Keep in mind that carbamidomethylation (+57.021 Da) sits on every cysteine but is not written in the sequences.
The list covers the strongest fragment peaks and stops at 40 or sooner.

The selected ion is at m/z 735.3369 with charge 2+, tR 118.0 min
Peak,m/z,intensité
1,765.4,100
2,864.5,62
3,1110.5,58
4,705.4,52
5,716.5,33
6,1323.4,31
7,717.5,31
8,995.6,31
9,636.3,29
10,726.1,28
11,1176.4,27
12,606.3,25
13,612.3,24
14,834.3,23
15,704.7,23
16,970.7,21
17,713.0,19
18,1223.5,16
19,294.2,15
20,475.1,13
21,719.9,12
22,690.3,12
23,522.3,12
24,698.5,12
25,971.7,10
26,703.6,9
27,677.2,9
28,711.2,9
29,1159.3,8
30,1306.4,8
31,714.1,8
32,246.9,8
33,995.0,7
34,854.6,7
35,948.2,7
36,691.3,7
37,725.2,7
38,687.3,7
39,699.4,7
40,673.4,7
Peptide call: DMLDMVENDLFK
Probability: 0.99
Formula: C63H100N14O22S2; Theoretical neutral mass: 1468.6578 Da; Share of listed intensity explained: 69%; Bond coverage: 9 of 11; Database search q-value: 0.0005; Source protein: TATA-binding protein-associated factor MOT1 (MOT1, P32333); Position in protein: 1657-1668; Taxon: Saccharomyces cerevisiae; Precursor neutral mass: 1468.659 Da; Order taken from the database: D1-M2, D9-L10
Assigned peaks:
y6: 765.4
y7: 864.5
y9: 1110.5
b6: 705.4
b11: 1323.4
y8: 995.6
y5: 636.3
precursor-H2O++: 726.1
b10: 1176.4
b5: 606.3
y10++: 612.3
b7: 834.3
y10: 1223.5
y2: 294.2
b4: 475.1
y4: 522.3
b11-NH3: 1306.4
b2: 246.9
b8: 948.2
b6-H2O: 687.3

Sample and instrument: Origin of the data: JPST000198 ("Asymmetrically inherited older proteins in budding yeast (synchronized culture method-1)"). The sample was taken from Saccharomyces cerevisiae. Sample details: material: daughter cells; treatment: alpha-factor synchronization; time: one cell cycle after G1 release; fraction: fraction 1. Proteins were subjected to digestion with trypsin. Data acquired on LTQ Orbitrap. Fragments were measured at unit resolution, so match them within 0.5 m/z.